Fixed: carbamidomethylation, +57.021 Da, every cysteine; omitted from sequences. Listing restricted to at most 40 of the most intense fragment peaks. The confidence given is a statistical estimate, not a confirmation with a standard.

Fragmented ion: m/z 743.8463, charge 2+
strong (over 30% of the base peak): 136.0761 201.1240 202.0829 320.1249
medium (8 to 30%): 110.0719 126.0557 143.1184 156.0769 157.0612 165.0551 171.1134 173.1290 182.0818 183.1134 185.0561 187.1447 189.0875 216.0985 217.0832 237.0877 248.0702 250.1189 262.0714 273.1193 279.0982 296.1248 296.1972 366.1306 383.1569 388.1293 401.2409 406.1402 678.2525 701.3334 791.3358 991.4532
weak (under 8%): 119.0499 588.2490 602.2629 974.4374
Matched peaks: 136.0761 immonium Y | 202.0829 internal SN | 201.1240 b2 | 182.0818 y1 | 279.0982 y2-NH3 | 296.1248 y2 | 296.1972 b3-H2O | 366.1306 y3-NH3 | 173.1290 a2 | 991.4532 b10 | 183.1134 b2-H2O | 383.1569 y3 | 143.1184 internal GI-CO | 216.0985 internal SQ | 171.1134 internal GI | 248.0702 internal SC | 273.1193 internal SQG | 701.3334 b7-H2O | 406.1402 internal SCSA | 401.2409 b4
Possible peptides:
1) VTISCSASQGISNY	very likely, 90%
Mods: only the fixed ones
Elemental formula: C61H99N17O24S
Calculated monoisotopic mass: 1485.6770 Da
Intensity explained: 66%
Precursor neutral mass: 1485.678 Da
Cleavage: one end was not made by the enzyme

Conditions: The peptides result from digestion with trypsin. Precursors were fragmented using HCD; instrument: Q Exactive HF.